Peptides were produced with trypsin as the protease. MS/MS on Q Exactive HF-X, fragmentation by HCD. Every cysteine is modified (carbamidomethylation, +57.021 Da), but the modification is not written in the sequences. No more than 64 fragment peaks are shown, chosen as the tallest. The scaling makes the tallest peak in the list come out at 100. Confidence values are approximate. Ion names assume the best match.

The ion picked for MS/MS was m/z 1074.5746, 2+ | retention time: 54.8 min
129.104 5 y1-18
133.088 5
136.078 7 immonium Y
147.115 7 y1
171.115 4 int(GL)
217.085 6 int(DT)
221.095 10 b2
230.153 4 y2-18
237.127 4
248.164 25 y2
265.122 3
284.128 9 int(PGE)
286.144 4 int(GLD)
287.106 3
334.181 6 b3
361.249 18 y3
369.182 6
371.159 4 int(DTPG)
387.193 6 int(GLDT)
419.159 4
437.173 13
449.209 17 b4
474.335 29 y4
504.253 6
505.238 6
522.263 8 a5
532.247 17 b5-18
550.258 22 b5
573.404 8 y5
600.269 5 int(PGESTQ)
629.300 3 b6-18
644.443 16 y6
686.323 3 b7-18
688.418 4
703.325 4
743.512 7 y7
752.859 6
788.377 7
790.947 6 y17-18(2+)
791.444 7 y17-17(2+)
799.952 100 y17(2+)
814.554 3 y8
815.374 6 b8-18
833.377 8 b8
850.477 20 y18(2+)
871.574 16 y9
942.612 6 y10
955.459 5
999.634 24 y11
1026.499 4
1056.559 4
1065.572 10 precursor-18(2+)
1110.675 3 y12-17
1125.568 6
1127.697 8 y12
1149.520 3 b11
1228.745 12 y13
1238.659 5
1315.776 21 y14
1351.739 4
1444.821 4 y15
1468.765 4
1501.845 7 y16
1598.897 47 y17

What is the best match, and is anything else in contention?
YGLDTPGESTQGAGAVAVLITK
Reliability: 99%

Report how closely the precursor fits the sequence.
theoretical_mz=1074.5628; error=+11.0 ppm.

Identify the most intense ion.
At m/z 799.952 the ion is y17(2+), which denotes the last 17 residues (PGESTQGAGAVAVLITK), charge 2+.

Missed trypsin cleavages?
There are none.

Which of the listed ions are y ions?
y1, y2, y3, y4, y5, y6, y7, y8, y9, y10, y11, y12, y13, y14, y15, y16, y17 and y18.